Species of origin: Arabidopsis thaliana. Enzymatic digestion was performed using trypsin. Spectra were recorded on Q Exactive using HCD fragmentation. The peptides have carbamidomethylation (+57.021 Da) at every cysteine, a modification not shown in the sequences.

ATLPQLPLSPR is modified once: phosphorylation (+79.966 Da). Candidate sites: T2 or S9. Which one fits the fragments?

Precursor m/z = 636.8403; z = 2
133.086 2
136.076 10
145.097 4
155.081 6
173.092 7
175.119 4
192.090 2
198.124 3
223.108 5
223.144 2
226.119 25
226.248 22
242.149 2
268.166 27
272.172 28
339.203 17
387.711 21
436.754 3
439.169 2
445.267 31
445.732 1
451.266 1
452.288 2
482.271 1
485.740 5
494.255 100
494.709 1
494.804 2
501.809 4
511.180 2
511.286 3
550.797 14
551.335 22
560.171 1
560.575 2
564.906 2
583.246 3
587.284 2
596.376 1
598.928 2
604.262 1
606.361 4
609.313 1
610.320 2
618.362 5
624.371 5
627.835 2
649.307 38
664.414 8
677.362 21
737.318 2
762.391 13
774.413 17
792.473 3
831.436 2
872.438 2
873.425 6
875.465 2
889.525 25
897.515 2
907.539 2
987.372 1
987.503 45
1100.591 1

The observation of y8^2 at 494.255, y5 at 649.307 and y8 at 987.503 is consistent with S9 and inconsistent with T2. The modified site is S9, giving ATLPQLPLS[Phospho]PR.

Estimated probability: 99%
Ion assignments: 145.10 a2, 155.08 b2-H2O, 173.09 b2, 175.12 y1, 198.12 PQ-CO internal, 226.12 PQ internal, 242.15 QL internal, 268.17 b3-H2O, 272.17 y2, 339.20 LPQ internal, 439.17 y3, 445.27 y8-H3PO4^2, 445.73 y7^2, 452.29 LPQL internal, 485.74 y8-NH3^2, 494.26 y8^2, 501.81 y9-H3PO4^2, 511.29 b5, 550.80 y9^2, 551.34 y5-H3PO4, 596.38 a6, 606.36 b6-H2O, 624.37 b6, 627.84 precursor-H2O^2, 649.31 y5, 664.41 y6-H3PO4, 762.39 y6, 792.47 y7-H3PO4, 872.44 y7-H2O, 873.43 y7-NH3, 889.53 y8-H3PO4, 987.50 y8, 1100.59 y9